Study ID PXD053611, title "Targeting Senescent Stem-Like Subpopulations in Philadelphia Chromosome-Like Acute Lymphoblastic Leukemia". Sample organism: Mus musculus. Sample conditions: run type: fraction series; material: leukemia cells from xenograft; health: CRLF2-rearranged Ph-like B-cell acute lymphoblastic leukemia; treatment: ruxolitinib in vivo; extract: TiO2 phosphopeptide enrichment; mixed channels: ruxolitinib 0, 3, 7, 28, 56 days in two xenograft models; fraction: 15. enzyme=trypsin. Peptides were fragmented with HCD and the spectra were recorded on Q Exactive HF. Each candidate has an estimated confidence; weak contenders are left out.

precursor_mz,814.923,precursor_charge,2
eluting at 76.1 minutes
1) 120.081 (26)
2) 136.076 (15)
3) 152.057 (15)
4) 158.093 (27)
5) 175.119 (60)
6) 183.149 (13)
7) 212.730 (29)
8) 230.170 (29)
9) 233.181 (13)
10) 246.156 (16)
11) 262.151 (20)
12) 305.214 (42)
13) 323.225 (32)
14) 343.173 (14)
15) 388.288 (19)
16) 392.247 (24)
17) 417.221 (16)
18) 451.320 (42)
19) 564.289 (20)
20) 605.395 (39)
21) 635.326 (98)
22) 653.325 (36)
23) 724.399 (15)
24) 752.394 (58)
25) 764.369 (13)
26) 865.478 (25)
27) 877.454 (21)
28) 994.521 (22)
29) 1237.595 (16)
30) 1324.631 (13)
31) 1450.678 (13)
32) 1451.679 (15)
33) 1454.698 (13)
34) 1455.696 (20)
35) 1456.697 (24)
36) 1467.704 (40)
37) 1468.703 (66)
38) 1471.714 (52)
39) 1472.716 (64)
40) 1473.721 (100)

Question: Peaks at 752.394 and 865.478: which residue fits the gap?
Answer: Observed difference: 113.084. Matching residue: leucine or isoleucine (L/I). Residue mass: 113.084.

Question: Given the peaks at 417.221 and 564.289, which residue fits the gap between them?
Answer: They sit 147.068 apart, and that matches phenylalanine (F) (residue mass 147.068).

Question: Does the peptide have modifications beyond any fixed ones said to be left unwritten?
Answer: Yes, it is modified: a TMTpro tag on the N-terminus and carbamidomethylation on C3.

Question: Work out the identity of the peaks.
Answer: immonium F (120.08) | y1-NH3+ (158.09) | y1+ (175.12) | y2+ (246.16) | whole tag (305.21) | y3-NH3+ (343.17) | b1+ (392.25) | y4+ (417.22) | y5+ (564.29) | y6+ (635.33) | b3+ (653.33) | a4+ (724.40) | b4+ (752.39) | y7+ (764.37) | b5+ (865.48) | y8+ (877.45) | b6+ (994.52) | y11+ (1237.60)

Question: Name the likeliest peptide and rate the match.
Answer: [TMTpro]-STC[Carbamidomethyl]VLEAFGNAR (99%)

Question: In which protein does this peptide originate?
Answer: Unconventional myosin-Ig (Myo1g, Q5SUA5), residues 147 to 158.

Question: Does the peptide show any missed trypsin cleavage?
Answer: No missed cleavages.

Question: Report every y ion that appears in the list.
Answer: y1, y2, y4, y5, y6, y7, y8 and y11.

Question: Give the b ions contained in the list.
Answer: b1, b3, b4, b5 and b6.